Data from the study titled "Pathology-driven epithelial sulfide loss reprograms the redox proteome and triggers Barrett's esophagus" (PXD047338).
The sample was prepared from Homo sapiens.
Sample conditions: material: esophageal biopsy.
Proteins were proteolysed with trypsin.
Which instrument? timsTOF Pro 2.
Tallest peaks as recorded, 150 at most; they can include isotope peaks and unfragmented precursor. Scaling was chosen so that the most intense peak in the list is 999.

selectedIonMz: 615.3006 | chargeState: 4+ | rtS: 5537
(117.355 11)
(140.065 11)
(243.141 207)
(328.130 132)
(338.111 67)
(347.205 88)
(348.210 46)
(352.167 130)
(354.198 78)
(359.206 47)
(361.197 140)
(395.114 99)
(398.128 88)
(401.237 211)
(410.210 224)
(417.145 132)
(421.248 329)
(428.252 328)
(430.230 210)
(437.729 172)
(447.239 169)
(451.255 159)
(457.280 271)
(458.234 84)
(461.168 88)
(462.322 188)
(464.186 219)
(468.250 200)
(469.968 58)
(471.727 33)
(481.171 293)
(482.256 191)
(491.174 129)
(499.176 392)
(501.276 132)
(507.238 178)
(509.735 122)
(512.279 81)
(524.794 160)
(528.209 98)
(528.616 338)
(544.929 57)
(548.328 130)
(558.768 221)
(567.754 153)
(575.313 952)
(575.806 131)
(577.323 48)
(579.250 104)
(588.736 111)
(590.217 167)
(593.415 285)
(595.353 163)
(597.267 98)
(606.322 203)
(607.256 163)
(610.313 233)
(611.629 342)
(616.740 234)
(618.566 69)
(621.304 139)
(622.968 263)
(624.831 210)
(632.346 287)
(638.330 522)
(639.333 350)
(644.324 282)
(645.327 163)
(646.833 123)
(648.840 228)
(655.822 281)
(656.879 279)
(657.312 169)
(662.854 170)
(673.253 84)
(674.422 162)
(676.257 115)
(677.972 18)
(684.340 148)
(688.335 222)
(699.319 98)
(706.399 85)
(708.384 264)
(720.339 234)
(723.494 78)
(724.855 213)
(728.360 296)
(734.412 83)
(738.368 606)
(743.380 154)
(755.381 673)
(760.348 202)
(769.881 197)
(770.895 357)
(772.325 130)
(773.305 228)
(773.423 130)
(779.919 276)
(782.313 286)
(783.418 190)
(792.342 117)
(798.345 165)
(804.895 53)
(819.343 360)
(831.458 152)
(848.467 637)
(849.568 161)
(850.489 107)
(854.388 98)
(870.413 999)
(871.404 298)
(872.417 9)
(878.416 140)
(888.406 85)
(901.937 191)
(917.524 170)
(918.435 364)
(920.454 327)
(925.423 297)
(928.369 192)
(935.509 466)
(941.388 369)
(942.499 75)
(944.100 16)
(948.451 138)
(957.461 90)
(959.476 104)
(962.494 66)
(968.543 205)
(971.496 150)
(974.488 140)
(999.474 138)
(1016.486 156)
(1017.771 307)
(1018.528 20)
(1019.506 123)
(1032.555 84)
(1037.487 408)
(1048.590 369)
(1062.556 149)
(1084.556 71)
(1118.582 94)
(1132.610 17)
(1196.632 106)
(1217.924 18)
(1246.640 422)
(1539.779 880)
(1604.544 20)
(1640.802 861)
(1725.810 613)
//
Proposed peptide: KGLEFPM(ox)TDLDM(ox)LSPIHTPQR 99%
Modifications: oxidation on M7 and oxidation on M12; Elemental formula: C107H172N28O34S2; Calculated monoisotopic mass: 2457.2032 Da; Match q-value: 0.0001; Source protein: Target of Myb1 membrane trafficking protein (TOM1, O60784); Taxon: Homo sapiens; Residues the ladder does not order: K1-E4, P6-M7, D9-L10, D11-M12, T18-R21
Matched peaks:
410.210,b7^2
428.252,b4
461.168,int PM(ox)TD
468.250,y8^2
491.174,int DLDM(ox)
501.276,y4
509.735,b9-17^2
524.794,y9^2
575.313,b5
621.304,y5-17
638.330,y5
639.333,y5 isotope
646.833,y11-18^2
655.822,y11^2
769.881,y13^2
831.458,y7-17
848.467,y7
854.388,b15^2
901.937,b16-18^2
920.454,b8
935.509,y8
1048.590,y9
1084.556,b10-64
1246.640,y11-64